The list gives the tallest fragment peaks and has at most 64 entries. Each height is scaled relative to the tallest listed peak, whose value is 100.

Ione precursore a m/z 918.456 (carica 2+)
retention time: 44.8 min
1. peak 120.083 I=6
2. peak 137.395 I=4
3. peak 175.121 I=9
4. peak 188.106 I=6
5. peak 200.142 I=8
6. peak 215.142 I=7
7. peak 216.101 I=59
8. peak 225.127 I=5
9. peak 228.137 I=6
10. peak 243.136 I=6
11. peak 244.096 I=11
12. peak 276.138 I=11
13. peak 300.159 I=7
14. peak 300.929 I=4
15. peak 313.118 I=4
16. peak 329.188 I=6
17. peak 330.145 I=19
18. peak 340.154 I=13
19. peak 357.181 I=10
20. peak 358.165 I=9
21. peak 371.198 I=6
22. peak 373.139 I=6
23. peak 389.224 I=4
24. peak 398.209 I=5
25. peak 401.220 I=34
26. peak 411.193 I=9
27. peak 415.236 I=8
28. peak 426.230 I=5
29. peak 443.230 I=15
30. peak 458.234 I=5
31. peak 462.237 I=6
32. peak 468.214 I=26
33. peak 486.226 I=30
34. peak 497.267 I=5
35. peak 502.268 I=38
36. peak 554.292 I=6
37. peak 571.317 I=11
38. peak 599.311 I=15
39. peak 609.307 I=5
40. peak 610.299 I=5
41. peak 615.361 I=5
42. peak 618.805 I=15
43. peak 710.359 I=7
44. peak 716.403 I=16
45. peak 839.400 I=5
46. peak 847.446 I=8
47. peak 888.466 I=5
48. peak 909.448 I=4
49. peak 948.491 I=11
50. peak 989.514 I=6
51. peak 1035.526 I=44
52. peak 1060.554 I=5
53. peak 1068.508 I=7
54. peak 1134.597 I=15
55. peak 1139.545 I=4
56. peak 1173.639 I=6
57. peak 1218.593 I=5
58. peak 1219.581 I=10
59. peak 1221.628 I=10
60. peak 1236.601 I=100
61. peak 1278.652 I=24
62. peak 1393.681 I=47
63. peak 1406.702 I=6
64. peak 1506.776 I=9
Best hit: NTNIDGSVSTMTITPER
Confidence: confident
PTMs: none
Chemical formula: C74H126N22O30S
Share of listed intensity explained: 49%
Cleavages seen: 13 of 16
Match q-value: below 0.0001
Marked peaks:
  175.121 y1
  401.220 y3
  502.268 y4
  716.403 y6
  847.446 y7
  948.491 y8
  1035.526 y9
  1134.597 y10
  1221.628 y11
  1278.652 y12
  1393.681 y13
  1506.776 y14
  216.101 b2
  330.145 b3
  443.230 b4
  313.118 b3-17
  188.106 a2
  415.236 a4
  909.448 prec-18(2+)
  200.142 internal NI-28
  215.142 internal TI
  228.137 internal NI
  329.188 internal TNI
Looks chimeric with: ELDAGLPATQETFNSNK/2 at m/z 917.96, with b2 243.136, b3 358.165, y4 462.237, b5 486.226, b6 599.311, y5 609.307, y6 710.359, y7 839.400, y9 1068.508, y10 1139.545, y11 1236.601, y13 1406.702

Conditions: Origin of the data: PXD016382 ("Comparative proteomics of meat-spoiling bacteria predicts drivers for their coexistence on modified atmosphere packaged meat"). The sample: material: bacterial cells; medium: meat simulation medium; time: exponential growth phase. The digest was prepared with trypsin. Instrument: Q Exactive HF-X; fragmentation: HCD.